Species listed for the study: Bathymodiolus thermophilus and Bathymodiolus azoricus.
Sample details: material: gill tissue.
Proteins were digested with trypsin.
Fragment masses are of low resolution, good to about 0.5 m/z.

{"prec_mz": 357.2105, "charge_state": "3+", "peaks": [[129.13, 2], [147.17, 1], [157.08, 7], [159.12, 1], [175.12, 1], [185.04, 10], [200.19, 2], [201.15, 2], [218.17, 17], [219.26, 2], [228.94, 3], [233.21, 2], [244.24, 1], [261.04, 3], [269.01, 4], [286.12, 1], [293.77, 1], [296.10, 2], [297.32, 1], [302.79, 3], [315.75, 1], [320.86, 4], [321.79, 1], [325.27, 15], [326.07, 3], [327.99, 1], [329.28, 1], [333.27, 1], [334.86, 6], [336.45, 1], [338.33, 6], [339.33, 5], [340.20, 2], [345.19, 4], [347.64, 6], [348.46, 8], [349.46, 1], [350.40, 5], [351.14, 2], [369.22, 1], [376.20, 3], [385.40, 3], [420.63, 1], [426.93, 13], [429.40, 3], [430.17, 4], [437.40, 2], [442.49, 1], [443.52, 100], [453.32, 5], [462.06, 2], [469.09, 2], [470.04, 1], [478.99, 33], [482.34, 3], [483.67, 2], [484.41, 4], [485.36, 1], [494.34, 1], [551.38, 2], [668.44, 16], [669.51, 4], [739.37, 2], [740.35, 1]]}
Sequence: LAWLRPDAK
Probability: 99%
Formula: C50H80N14O12
Calculated monoisotopic mass: 1068.6080 Da
Precursor error: +1.5 ppm
Intensity explained: 57%
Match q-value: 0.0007
Neutral mass: 1068.610 Da
Assignments: y2 +AK (218.17) | y4 +PD (430.17) | y6(2+) +LR (350.40) | y7(2+) +W (443.52) | y8(2+) +A (478.99) | b2 +LA (185.04) | b4 +WL (484.41) | b5(2+) +R (320.86) | b7(2+) +PD (426.93) | y2-H2O (200.19) | a2 (157.08) | b4 iso1 (485.36)